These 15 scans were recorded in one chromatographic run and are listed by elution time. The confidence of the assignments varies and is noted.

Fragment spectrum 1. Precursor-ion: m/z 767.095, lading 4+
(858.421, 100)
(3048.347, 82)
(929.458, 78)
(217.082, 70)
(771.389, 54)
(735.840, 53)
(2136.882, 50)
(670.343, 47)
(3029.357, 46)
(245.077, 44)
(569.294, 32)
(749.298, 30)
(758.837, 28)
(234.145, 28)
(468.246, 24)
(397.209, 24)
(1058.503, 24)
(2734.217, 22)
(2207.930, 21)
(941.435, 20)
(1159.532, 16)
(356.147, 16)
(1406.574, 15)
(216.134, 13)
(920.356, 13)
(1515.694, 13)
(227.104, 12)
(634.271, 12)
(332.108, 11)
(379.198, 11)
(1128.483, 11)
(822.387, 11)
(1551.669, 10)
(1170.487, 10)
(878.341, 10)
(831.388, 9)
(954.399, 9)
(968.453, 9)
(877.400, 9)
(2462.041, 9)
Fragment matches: -
Call: no confident match

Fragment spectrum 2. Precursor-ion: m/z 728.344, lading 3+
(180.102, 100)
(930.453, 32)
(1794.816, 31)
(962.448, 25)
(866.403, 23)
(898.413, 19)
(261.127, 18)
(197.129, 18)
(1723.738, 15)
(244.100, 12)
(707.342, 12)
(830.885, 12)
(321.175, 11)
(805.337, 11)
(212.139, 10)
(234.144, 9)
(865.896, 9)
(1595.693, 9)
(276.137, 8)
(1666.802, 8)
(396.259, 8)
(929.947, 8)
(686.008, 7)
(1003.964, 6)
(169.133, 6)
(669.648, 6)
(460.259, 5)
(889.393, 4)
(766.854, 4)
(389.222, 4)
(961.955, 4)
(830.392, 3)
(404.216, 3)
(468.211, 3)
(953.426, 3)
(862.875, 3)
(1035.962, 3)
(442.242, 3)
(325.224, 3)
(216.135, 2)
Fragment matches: 1794.82 = y16; 866.40 = b15²⁺; 261.13 = b2; 197.13 = b2-CH4SO; 1723.74 = y15; 321.18 = y3; 234.14 = y2; 1595.69 = y14; 396.26 = b4-CH4SO; 460.26 = b4; 889.39 = y16-NH3²⁺; 389.22 = b3; 961.96 = y17²⁺; 953.43 = y17-NH3²⁺; 442.24 = b4-H2O; 325.22 = b3-CH4SO; 216.14 = y2-H2O
Call: IM(+15.99)KAQALRDTSM(+31.99)SSYMSSK (35%)

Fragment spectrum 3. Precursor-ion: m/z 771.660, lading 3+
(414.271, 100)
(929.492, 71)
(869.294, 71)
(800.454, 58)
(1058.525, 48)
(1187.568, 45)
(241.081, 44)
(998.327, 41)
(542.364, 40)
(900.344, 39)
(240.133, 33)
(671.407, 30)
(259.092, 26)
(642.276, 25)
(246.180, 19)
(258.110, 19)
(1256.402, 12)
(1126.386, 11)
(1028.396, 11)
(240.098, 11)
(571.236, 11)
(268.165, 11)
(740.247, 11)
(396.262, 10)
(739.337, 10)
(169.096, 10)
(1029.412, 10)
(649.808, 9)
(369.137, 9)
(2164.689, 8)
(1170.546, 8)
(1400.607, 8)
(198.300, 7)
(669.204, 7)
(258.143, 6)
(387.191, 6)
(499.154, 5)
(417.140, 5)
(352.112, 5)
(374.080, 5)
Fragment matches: 414.27 = y4; 929.49 = y8; 869.29 = b7; 800.45 = y7; 1058.53 = y9; 1187.57 = y10; 241.08 = int EE-H2O; 998.33 = b8; 542.36 = y5; 900.34 = b8-H3PO4; 240.13 = b2-H2O; 671.41 = y6; 259.09 = int EE; 642.28 = b6-H3PO4; 246.18 = y2; 258.11 = int EQ; 1126.39 = b9; 240.10 = int EQ-H2O; 571.24 = b5-H3PO4; 268.17 = int PAV; 740.25 = b6; 396.26 = y4-H2O; 169.10 = int PA; 649.81 = y11-NH3²⁺; 1170.55 = y10-NH3; 669.20 = b5; 258.14 = b2; 387.19 = b3
Call: KEES(+79.97)DAEEQEEEEEKPAVK (95%)
PTMs: phosphorylation on S4

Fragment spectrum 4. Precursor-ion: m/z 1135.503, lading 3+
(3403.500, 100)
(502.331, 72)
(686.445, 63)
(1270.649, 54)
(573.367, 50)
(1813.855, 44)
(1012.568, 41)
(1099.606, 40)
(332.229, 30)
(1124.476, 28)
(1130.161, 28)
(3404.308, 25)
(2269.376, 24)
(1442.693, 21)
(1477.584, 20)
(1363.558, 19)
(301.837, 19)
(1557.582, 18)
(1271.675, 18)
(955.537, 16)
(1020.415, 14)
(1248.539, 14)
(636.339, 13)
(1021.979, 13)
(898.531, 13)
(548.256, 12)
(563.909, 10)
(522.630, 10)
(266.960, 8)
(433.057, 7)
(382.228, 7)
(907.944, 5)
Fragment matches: 502.33 = y5; 686.45 = y7; 1270.65 = y14; 573.37 = y6; 1012.57 = y11; 1099.61 = y12; 332.23 = y3; 1442.69 = y16; 955.54 = y10; 1020.42 = b10; 1248.54 = b12; 1021.98 = y22²⁺; 898.53 = y9; 907.94 = y20²⁺
Call: KNNNSSSSSNNNNNNGNNSGN(+0.98)GNSGGPDLAGLGKK (40%); or KNNNSSSSSNNNNN(+0.98)NGNNSGNGNSGGPDLAGLGKK (10%); or KNNNSSSSSNNNN(+0.98)NNGNNSGNGNSGGPDLAGLGKK (10%); or KNNNSSSSSNNNNNNGNNSGNGN(+0.98)SGGPDLAGLGKK (5%)
Too few site-determining ions to place the modification firmly.

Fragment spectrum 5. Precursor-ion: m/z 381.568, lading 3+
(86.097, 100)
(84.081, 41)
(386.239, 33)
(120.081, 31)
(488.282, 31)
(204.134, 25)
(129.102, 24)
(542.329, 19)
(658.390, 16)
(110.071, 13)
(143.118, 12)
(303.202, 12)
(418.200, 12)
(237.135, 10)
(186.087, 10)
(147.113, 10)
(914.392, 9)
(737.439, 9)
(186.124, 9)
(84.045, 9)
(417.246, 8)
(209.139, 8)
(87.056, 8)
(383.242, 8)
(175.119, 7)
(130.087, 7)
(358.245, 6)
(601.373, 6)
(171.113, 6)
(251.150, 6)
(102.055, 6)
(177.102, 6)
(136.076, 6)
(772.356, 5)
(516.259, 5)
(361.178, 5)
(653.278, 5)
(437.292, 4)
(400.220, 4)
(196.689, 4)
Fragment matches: 86.10 = imm. L/I; 84.08 = imm. K-NH3; 386.24 = b4; 488.28 = y5; 204.13 = y2; 129.10 = y1-H2O; 542.33 = b6; 658.39 = y7; 143.12 = int GI-CO; 303.20 = y3; 186.09 = int AN; 147.11 = y1; 186.12 = y2-H2O; 417.25 = y4; 87.06 = imm. N; 130.09 = y1-NH3; 358.25 = a4; 601.37 = y6; 171.11 = int GI; 400.22 = y4-NH3
Call: KSGIVGLANVGK (99%)
PTMs: none
Specificity: one end was not made by the enzyme

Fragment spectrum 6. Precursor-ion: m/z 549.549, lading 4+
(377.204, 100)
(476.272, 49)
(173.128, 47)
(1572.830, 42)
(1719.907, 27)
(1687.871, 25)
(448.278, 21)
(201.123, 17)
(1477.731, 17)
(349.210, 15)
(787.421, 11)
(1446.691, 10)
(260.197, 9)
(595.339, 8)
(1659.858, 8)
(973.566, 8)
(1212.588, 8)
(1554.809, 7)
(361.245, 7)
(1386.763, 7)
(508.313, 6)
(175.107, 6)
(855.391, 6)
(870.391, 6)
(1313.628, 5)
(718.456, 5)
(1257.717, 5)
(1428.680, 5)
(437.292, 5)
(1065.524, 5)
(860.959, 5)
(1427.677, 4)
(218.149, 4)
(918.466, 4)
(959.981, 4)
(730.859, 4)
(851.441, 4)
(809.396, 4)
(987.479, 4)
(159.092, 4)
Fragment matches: 377.20 = b3; 476.27 = b4; 1572.83 = y14; 1719.91 = y15; 1687.87 = b15; 448.28 = a4; 1477.73 = b13; 349.21 = a3; 260.20 = y2; 973.57 = y9; 1554.81 = y14-H2O; 361.25 = y3; 1386.76 = y12; 508.31 = y4; 718.46 = y6; 1257.72 = y11; 959.98 = b17-NH3²⁺; 730.86 = b13-NH3²⁺; 851.44 = y15-H2O²⁺; 809.40 = b7
Call: (+26.02)-RGHVFGEEQRPGTPLFTIK (90%)
PTMs: an acetaldehyde adduct on the N-terminus

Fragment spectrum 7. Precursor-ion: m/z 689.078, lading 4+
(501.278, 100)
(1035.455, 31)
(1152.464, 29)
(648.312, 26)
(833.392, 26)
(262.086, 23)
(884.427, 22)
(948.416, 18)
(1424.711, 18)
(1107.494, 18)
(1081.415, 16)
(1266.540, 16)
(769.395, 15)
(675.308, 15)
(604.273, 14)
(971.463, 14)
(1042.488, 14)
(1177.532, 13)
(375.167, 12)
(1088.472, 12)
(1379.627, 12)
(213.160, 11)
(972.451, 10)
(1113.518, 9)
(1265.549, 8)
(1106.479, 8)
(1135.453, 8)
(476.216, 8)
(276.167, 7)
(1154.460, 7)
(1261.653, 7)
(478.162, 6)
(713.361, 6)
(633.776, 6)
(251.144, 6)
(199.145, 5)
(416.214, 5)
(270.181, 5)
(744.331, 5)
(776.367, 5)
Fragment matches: 501.28 = y4; 1035.46 = y9; 1152.46 = b12; 648.31 = y5; 833.39 = y7; 884.43 = y8-CH4SO; 948.42 = y8; 1081.42 = b11; 769.40 = y7-CH4SO; 1042.49 = y10-CH4SO; 1177.53 = y11; 1088.47 = y10-H2O; 213.16 = int IV; 1265.55 = b13; 1106.48 = y10; 1135.45 = b12-NH3; 276.17 = y2; 251.14 = y4²⁺; 199.15 = int VV; 270.18 = int VVA; 776.37 = y6
Call: NMITGAASM(+31.99)DGAIIVVAASDGQM(+15.99)PQTR (20%); or NM(+31.99)ITGAASMDGAIIVVAASDGQM(+15.99)PQTR (15%)
Too few site-determining ions to place the modification firmly.

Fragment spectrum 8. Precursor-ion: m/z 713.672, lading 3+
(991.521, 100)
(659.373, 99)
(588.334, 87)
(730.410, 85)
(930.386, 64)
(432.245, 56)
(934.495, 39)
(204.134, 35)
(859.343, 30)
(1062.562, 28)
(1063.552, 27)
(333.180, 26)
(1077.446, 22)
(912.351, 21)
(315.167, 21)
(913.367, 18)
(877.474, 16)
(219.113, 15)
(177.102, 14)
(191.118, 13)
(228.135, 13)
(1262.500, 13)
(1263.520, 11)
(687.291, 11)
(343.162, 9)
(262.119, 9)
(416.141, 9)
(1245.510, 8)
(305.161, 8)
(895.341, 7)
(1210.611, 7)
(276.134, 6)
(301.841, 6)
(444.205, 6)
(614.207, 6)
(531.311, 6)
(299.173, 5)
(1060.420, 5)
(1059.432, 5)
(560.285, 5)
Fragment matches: 991.52 = y11; 659.37 = y7; 588.33 = y6; 730.41 = y8; 930.39 = b10; 432.25 = y4; 934.50 = y10; 204.13 = y2; 859.34 = b9; 1062.56 = y12; 333.18 = y3; 1077.45 = b11; 315.17 = a3; 913.37 = b10-NH3; 877.47 = y9; 219.11 = int AF; 191.12 = int AF-CO; 228.14 = b2; 687.29 = b7; 343.16 = b3; 262.12 = int GGF; 1245.51 = b14-NH3; 276.13 = int FAG; 444.21 = b4; 531.31 = y5; 299.17 = int AAGV; 1060.42 = b11-NH3; 1059.43 = b11-H2O
Call: INDTN(+0.98)GAGDAFAGGFAAGVVEGK (95%)
PTMs: deamidation on N5

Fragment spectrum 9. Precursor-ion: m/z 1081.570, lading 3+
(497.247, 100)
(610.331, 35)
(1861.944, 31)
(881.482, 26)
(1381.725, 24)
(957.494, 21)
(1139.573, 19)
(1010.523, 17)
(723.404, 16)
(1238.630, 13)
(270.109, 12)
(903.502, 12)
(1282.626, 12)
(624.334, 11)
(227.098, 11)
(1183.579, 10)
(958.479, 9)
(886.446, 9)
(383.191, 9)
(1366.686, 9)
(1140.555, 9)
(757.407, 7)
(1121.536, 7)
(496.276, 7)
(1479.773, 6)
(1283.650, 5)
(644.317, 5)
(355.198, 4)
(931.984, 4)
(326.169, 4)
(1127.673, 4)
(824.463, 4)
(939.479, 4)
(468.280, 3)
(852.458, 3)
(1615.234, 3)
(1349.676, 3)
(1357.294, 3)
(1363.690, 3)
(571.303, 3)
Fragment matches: 497.25 = y5; 610.33 = y6; 1861.94 = y18; 881.48 = y9; 1381.73 = b13; 957.49 = b9; 1139.57 = y11; 1010.52 = y10; 723.40 = y7; 1238.63 = y12; 270.11 = int PGD; 624.33 = int PGDILQ; 1183.58 = b11; 886.45 = b8; 383.19 = int PGDI; 1366.69 = y13; 757.41 = b7; 1121.54 = y11-H2O; 496.28 = int PGDIL; 1479.77 = y14; 644.32 = b6; 326.17 = int PEV; 824.46 = y8; 939.48 = b9-H2O; 1349.68 = y13-NH3; 1363.69 = b13-H2O
Call: DGTLKEIEAPEVVPGDILQVEEGTIIPAD(-18.01)GR (85%)
PTMs: dehydration on D29

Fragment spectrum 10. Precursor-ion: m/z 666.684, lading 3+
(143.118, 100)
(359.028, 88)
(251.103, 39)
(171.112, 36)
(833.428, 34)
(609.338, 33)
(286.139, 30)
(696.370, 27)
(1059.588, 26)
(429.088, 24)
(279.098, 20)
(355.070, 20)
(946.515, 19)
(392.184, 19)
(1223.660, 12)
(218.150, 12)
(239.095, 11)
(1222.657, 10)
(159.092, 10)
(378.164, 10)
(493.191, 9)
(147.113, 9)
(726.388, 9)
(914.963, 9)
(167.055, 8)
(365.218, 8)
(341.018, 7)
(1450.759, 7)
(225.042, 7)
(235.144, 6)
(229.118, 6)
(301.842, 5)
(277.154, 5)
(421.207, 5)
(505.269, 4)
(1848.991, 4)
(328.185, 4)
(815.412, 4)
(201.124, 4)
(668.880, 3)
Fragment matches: 143.12 = a2; 251.10 = int DY-CO; 171.11 = b2; 833.43 = y7; 609.34 = y5; 286.14 = b3; 696.37 = y6; 1059.59 = y9; 279.10 = int DY; 946.52 = y8; 1223.66 = y10 iso1; 218.15 = y2; 1222.66 = y10; 378.16 = int DYV; 493.19 = int DYVD; 147.11 = y1; 365.22 = y3; 1450.76 = y12; 229.12 = int LD; 277.15 = int LY; 328.19 = int VDL; 815.41 = y7-H2O; 201.12 = y2-NH3
Call: GLDYVDLYLLHSPFFAK (99%)
PTMs: none
Specificity: one end was not made by the enzyme

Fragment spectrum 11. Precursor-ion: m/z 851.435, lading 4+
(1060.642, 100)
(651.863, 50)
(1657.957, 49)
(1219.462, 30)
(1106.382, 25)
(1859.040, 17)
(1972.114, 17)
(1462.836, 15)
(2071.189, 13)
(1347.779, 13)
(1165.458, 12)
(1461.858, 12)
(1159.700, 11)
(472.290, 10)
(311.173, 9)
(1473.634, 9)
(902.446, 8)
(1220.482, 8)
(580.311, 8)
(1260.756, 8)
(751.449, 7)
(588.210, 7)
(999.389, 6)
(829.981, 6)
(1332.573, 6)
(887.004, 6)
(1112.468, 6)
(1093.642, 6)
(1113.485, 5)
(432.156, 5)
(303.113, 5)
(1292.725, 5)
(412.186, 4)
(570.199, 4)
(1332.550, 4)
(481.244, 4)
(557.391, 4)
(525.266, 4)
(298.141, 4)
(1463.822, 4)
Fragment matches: 1060.64 = y9; 1657.96 = y15; 1219.46 = b11; 1106.38 = b10; 1859.04 = y17; 1972.11 = y18; 2071.19 = y19; 1347.78 = y12; 1461.86 = y13; 1159.70 = y10; 311.17 = int NPV; 1260.76 = y11; 751.45 = y6; 432.16 = b4; 303.11 = b3; 1332.55 = b12
Call: AC(+57.02)AESC(+57.02)P(+15.99)EANILVISNPVNSTVPIVSEIFKK (35%)

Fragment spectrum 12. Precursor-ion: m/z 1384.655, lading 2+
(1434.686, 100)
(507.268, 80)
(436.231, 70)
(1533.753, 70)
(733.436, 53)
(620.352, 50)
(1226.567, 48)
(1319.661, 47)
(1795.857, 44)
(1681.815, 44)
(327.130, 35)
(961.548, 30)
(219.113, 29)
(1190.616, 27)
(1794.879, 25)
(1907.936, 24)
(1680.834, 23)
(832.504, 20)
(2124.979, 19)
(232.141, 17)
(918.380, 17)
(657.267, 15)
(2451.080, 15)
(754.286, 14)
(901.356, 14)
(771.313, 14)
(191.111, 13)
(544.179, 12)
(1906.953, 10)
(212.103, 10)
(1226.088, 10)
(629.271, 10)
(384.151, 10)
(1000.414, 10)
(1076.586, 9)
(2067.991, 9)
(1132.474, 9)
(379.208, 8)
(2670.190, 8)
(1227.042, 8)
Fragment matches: 1434.69 = y13; 507.27 = y5; 436.23 = y4; 1533.75 = y14; 733.44 = y7; 620.35 = y6; 1319.66 = y12; 327.13 = int PND; 961.55 = y9; 219.11 = b2; 1190.62 = y11; 1794.88 = y16; 1907.94 = y17; 1680.83 = y15; 832.50 = y8; 232.14 = y2; 657.27 = int PNDGC(+57.02)L; 544.18 = int PNDGC(+57.02); 212.10 = int PN; 384.15 = int PNDG; 1076.59 = y10; 2067.99 = y18; 379.21 = y3
Call: AFVPNDGC(+57.02)LNFVDENDEVLLAGFGR (99%)
PTMs: carbamidomethylation on C8
Specificity: one end was not made by the enzyme

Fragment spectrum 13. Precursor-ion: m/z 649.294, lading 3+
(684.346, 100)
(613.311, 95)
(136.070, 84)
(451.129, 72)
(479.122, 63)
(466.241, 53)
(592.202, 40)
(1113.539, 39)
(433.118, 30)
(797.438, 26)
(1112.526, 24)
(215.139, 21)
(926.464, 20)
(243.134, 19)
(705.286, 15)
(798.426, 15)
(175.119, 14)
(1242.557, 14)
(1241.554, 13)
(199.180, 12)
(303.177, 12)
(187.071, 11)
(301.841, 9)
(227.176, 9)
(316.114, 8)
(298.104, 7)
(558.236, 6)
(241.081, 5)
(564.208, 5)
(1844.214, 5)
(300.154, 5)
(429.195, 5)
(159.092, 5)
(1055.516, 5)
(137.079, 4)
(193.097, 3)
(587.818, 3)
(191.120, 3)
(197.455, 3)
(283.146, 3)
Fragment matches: 684.35 = y5; 613.31 = y4; 451.13 = a4; 479.12 = b4; 466.24 = y3; 592.20 = b5; 797.44 = y6; 1112.53 = y9; 215.14 = int LE-CO; 926.46 = y7; 243.13 = int LE; 705.29 = b6; 175.12 = y1; 199.18 = int IL-CO; 303.18 = y2; 187.07 = int EG; 227.18 = int IL; 316.11 = int EGE; 298.10 = int EGE-H2O; 564.21 = a5; 300.15 = int LEG; 429.20 = int LEGE; 1055.52 = y8
Call: C(+39.99)DGYILEGEELAFYQR (70%)

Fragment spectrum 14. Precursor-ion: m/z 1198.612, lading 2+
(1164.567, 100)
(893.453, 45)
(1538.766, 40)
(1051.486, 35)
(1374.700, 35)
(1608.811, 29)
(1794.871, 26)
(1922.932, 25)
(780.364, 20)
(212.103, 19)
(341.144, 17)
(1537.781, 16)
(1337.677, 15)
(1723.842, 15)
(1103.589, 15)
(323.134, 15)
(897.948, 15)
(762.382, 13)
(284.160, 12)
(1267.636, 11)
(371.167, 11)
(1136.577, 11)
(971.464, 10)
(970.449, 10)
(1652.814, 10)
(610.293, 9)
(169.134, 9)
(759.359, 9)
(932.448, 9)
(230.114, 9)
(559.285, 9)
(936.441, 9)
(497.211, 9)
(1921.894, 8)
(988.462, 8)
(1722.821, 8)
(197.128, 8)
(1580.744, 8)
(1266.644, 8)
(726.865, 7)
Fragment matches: 1164.57 = b11; 1051.49 = b10; 1374.70 = b13; 1608.81 = b15; 1922.93 = b18; 1537.78 = b14; 1103.59 = y20-H2O²⁺; 284.16 = int PVS; 1136.58 = a11; 559.29 = int PLYAN; 936.44 = b9; 497.21 = int PFHD; 1722.82 = b16
Call: DGVPVSPFHDIPLYANAEQTIL (90%)
PTMs: none
Specificity: one end was not made by the enzyme

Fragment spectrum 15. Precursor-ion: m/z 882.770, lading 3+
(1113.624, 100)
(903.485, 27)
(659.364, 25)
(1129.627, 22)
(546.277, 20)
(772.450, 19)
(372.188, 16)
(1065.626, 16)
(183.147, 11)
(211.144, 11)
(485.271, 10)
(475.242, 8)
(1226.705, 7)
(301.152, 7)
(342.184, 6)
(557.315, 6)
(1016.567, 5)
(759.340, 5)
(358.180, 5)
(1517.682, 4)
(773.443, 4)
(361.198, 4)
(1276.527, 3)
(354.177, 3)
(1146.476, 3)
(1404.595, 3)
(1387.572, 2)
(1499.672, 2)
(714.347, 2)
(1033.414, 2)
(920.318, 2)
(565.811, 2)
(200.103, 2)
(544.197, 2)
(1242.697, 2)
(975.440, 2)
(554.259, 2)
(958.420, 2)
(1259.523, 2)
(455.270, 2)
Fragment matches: 903.49 = y7; 659.36 = y5; 1129.63 = y9; 546.28 = y4; 772.45 = y6; 372.19 = b4; 485.27 = b5; 475.24 = y3; 301.15 = b3; 1016.57 = y8; 358.18 = int P(+15.99)LM; 1517.68 = b14; 361.20 = y2; 1276.53 = b12; 354.18 = b4-H2O; 1404.60 = b13; 1387.57 = b13-NH3; 1499.67 = b14-H2O; 714.35 = b7; 200.10 = int AQ; 1242.70 = y10; 975.44 = b9; 958.42 = b9-NH3; 1259.52 = b12-NH3
Call: TAQAINDFNN(+0.98)GEQLP(+15.99)LMILANWR (95%)
PTMs: deamidation on N10 and oxidation on P15

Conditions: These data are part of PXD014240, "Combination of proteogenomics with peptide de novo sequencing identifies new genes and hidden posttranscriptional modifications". Species: Sordaria macrospora. Conditions of this sample: strain: R19027 (wild type); genotype: wild type; genome: PRJNA391581; material: mycelium; time: 7 days; medium: BMM liquid medium; method: trypsin digestion, pH 8. Digestion was done with trypsin.